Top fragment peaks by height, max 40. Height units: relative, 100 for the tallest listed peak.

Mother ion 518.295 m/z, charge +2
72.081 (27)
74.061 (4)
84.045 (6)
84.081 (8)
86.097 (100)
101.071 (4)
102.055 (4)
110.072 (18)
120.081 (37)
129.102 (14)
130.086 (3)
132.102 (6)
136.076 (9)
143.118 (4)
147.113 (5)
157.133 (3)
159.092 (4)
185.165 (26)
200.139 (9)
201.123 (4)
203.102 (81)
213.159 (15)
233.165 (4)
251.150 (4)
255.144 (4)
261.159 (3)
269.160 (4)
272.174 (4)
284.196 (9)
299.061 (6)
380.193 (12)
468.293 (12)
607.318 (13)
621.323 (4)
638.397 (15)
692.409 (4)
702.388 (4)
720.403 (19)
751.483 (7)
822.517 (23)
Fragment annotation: 203.102 -> y2, 380.193 -> b3, 607.318 -> b5, 720.403 -> b6, 638.397 -> y6-H2O, 702.388 -> b6-H2O, 102.055 -> a1, 692.409 -> a6, 251.150 -> internal LH, 84.045 -> Imm-E-H2O, 86.097 -> Imm-L/I, 110.072 -> Imm-H
Assignment: ELHINLIPS (0.95)
Elemental formula: C47H78N12O14; Calculated mass: 1034.5760 Da; Explained intensity: 52%; Taxon: Mus musculus; Observed mass: 1034.575 Da; Cleavage: one end was not made by the enzyme; Stretches of unproven order: E1-H3, I4-N5, P8-S9

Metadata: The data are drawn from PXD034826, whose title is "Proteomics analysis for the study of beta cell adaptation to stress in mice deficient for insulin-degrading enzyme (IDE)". Organism of origin: Mus musculus. Sample details: strain: NOD; material: pancreatic islets. Protein cleavage by trypsin. Measurements were performed with timsTOF as the instrument. Where isotope peaks gave a fragment's charge, it was converted to its singly charged m/z.